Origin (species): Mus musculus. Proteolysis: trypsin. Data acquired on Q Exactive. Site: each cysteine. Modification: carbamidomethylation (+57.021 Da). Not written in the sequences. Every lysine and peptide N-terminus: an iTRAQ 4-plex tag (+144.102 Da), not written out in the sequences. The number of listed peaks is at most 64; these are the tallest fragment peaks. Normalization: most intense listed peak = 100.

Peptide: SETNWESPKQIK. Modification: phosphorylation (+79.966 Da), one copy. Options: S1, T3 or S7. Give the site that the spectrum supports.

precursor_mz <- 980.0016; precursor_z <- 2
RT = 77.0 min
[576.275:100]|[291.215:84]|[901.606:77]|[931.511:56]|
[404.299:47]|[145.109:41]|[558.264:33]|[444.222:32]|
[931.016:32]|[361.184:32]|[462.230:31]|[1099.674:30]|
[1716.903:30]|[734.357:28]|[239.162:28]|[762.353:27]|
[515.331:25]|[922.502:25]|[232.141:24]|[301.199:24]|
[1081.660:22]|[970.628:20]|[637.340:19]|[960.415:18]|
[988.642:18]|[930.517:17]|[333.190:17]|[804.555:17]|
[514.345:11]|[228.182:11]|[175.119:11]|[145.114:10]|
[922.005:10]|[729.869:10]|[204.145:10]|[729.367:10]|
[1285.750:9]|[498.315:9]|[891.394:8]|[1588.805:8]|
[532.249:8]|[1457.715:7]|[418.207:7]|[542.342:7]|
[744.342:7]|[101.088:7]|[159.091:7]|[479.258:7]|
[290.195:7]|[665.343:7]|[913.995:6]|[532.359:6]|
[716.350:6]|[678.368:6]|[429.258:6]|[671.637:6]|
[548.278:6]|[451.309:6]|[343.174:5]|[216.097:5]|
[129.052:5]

The modification is on S7: SETNWES[Phospho]PKQIK. With the modification on S7 there is a fit to b3 at 462.230, b4 at 576.275 and b5 at 762.353; with it on T3 there is not. Judged by b2 at 361.184, b3 at 462.230 and b4 at 576.275, the fit is to S7 and not to S1.

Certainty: 99%
Ions assigned: tag ion at 145.109 | immonium W at 159.091 | a1 at 204.145 | internal TN at 216.097 | b1 at 232.141 | y1 at 291.215 | a2 at 333.190 | b2-H2O at 343.174 | b2 at 361.184 | y2 at 404.299 | b3-H2O at 444.222 | b3 at 462.230 | internal PKQ at 498.315 | y3-H2O at 514.345 | y3-NH3 at 515.331 | y3 at 532.359 | a4 at 548.278 | b4-H2O at 558.264 | b4 at 576.275 | b9-H3PO4(2+) at 665.343 | b10-H3PO4(2+) at 729.367 | b10-H3PO4(2+) iso1 at 729.869 | a5 at 734.357 | b5-H2O at 744.342 | b5 at 762.353 | y4 at 804.555 | b6 at 891.394 | y5 at 901.606 | precursor-H3PO4(2+) at 931.016 | precursor-H3PO4(2+) iso1 at 931.511 | b7-H3PO4 at 960.415 | y6-H3PO4 at 970.628 | y7-H3PO4 at 1099.674 | y8-H3PO4 at 1285.750 | b10-H3PO4 at 1457.715